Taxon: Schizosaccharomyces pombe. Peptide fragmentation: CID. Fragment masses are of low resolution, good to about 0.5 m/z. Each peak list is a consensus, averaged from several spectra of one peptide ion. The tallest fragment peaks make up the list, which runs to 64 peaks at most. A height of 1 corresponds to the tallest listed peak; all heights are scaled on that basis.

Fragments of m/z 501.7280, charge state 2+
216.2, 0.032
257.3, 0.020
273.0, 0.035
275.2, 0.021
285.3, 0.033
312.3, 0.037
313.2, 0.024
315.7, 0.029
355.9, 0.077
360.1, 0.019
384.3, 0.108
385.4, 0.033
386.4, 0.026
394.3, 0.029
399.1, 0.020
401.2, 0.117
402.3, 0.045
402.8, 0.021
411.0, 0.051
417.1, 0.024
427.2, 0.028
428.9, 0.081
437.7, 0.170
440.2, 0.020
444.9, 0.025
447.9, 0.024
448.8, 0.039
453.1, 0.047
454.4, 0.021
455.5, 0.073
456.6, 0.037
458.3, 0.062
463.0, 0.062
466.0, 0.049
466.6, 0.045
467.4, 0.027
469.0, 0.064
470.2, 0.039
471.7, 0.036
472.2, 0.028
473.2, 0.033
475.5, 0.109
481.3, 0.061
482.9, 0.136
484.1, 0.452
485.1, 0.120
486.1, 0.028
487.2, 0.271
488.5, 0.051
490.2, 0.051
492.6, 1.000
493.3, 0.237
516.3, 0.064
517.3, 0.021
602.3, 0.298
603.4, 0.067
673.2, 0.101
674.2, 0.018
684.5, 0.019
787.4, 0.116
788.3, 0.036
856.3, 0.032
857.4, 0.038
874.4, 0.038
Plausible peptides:
- GASNADPNEK 0.99
PTMs: none; Matched intensity: 50%; Backbone bonds with an ion: 5 of 9; Stretches of unproven order: G1-A2, P7-K10
Peak assignments:
parent-H2O 2+	492.6
y5	602.3
y4	487.2
y8 2+	437.7
b5	401.2
y7	787.4
b5-NH3	384.3
y6	673.2
y8-H2O 2+	428.9
y5 isotope	603.4
b6	516.3
y8	874.4
y8-NH3	857.4
y7 isotope	788.3
b5-NH3 isotope	385.4
b3	216.2
b6 isotope	517.3
y6 isotope	674.2